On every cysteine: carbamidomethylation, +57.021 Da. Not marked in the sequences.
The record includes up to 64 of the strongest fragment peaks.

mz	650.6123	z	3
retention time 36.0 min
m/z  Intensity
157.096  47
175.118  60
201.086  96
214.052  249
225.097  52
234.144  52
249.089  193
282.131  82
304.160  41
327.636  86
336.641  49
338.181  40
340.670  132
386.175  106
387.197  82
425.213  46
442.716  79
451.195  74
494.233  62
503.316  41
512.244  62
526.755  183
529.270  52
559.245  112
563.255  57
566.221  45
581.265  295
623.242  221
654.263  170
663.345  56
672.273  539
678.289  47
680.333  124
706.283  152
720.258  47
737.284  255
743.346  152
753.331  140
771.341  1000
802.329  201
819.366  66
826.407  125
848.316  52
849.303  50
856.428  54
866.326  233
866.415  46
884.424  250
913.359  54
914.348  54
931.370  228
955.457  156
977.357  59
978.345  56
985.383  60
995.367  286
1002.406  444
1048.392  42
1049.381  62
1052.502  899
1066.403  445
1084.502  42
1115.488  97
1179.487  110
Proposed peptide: HSLSSCVIAEENGDM[Oxidation]ER [99%]
Formula: C76H124N24O32S2
Calculated mass: 1948.8255 Da
Bonds covered: 15 of 16
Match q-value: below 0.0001
Neutral mass: 1948.815 Da
Residues the ladder does not order: H1-S2
Ion assignments: 175.118 y1, 201.086 internal-AE, 225.097 b2, 304.160 y2, 327.636 b6-H2O++, 336.641 b6++, 338.181 b3, 386.175 b7++, 387.197 y3-CH4SO, 425.213 b4, 442.716 b8++, 451.195 y3, 494.233 b5-H2O, 512.244 b5, 559.245 y5-CH4SO, 566.221 y4, 623.242 y5, 654.263 b6-H2O, 672.273 b6, 720.258 y6-NH3, 737.284 y6, 743.346 a7, 753.331 b7-H2O, 771.341 b7, 802.329 y7-CH4SO, 848.316 y7-H2O, 849.303 y7-NH3, 856.428 a8, 866.326 y7, 866.415 b8-H2O, 884.424 b8, 931.370 y8-CH4SO, 955.457 b9, 977.357 y8-H2O, 978.345 y8-NH3, 995.367 y8, 1002.406 y9-CH4SO, 1048.392 y9-H2O, 1049.381 y9-NH3, 1066.403 y9, 1084.502 b10, 1115.488 y10-CH4SO, 1179.487 y10

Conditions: The digesting enzyme was trypsin. Acquired on Orbitrap Fusion Lumos with HCD.